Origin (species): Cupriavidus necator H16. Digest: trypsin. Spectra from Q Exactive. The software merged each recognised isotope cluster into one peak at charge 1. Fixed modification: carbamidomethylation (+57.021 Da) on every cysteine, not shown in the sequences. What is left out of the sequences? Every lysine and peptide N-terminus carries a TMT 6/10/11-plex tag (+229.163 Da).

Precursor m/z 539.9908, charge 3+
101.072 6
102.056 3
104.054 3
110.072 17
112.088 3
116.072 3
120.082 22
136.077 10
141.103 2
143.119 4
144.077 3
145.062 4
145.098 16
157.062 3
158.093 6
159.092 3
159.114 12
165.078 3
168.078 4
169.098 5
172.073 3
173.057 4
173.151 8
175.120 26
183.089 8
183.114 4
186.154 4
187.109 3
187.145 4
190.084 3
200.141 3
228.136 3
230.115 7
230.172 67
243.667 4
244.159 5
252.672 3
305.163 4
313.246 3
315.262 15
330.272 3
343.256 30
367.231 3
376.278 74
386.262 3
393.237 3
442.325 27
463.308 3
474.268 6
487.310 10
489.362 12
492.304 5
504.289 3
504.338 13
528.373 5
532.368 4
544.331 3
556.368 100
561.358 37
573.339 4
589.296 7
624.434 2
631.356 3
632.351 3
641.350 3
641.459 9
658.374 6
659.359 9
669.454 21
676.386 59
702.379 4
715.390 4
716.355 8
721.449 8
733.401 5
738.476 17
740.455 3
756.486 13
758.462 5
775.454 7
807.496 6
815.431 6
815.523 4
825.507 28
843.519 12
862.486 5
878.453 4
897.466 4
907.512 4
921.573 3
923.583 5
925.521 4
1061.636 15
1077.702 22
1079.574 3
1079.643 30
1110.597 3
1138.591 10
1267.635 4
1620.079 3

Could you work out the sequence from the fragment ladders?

Precursor record: m/z 539.9908 | charge 3+ | neutral mass 1616.951 Da.

Beginning at water plus a proton (19.018), read the y ions from the C-terminus:
y1 376.278: +357.260 = K(+229.16)
y2 504.338: +128.060 = Q
y3 561.358: +57.020 = G
y4 676.386: +115.028 = maybe D
y5 775.454: +99.068 = V
y6 862.486: +87.032 = S
Subtract the last y ion from the whole peptide (MH+): 755.47 = an unread stretch

b-ion series, N-terminus onward, starting at 1.007 (a proton):
b1 343.256: +342.249 = L/I with the terminal +229.16
b2 442.325: +99.069 = V
b3 556.368: +114.043 = N
b4 669.454: +113.086 = L/I
b5 756.486: +87.032 = S
b6 843.519: +87.033 = S

So far the sequence reads LVNLSSV[115.028]GQK, with masses in place of the unread parts. L is written for L/I.

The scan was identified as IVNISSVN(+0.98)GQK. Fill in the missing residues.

N(+0.98) weighs 115.027, for the gap of 115.028.
The whole peptide comes to 1616.950 Da, against 1616.951 measured.

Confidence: firm
Labelled peaks: 376.28 is y1 | 504.34 is y2 | 252.67 is y2(2+) | 561.36 is y3 | 676.39 is y4 | 775.45 is y5 | 862.49 is y6 | 343.26 is b1 | 442.33 is b2 | 556.37 is b3 | 669.45 is b4 | 756.49 is b5 | 843.52 is b6 | 487.31 is y2-NH3 | 244.16 is y2-NH3(2+) | 544.33 is y3-NH3 | 658.37 is y4-H2O | 659.36 is y4-NH3 | 738.48 is b5-H2O | 825.51 is b6-H2O | 315.26 is a1 | 528.37 is a3 | 641.46 is a4 | 815.52 is a6 | 145.06 is int. N(+0.98)G-CO | 159.11 is int. SV-CO | 169.10 is int. SV-H2O | 173.06 is int. N(+0.98)G | 187.11 is int. SV | 200.14 is int. NI-CO | 228.14 is int. NI | 101.07 is imm Q | 230.17 is cleaved tag